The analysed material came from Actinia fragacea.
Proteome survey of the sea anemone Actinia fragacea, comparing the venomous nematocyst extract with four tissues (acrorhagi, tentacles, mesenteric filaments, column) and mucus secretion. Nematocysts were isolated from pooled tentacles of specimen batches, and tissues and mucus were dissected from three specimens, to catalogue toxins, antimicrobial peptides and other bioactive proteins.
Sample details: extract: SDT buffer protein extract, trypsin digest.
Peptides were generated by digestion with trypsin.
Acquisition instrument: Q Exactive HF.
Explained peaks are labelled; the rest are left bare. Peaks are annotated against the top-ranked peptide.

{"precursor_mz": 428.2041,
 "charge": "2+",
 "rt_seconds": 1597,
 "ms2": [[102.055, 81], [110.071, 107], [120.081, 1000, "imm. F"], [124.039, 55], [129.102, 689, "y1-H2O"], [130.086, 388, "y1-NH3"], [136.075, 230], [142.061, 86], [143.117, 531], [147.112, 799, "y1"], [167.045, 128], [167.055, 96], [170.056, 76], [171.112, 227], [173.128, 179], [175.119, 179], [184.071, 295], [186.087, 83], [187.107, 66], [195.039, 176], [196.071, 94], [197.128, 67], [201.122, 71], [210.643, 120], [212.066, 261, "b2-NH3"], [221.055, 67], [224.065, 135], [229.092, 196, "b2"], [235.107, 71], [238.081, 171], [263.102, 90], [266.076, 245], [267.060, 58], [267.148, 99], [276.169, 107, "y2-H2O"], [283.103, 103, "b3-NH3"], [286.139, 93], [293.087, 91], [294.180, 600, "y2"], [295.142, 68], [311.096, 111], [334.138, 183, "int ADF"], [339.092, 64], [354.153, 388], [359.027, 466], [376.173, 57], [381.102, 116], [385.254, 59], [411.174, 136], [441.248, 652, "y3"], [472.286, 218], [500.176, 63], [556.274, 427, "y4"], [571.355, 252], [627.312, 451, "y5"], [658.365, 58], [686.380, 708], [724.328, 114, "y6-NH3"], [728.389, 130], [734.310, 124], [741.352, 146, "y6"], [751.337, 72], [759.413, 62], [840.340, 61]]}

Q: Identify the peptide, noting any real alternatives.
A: NNADFFK
How sure: high, 99%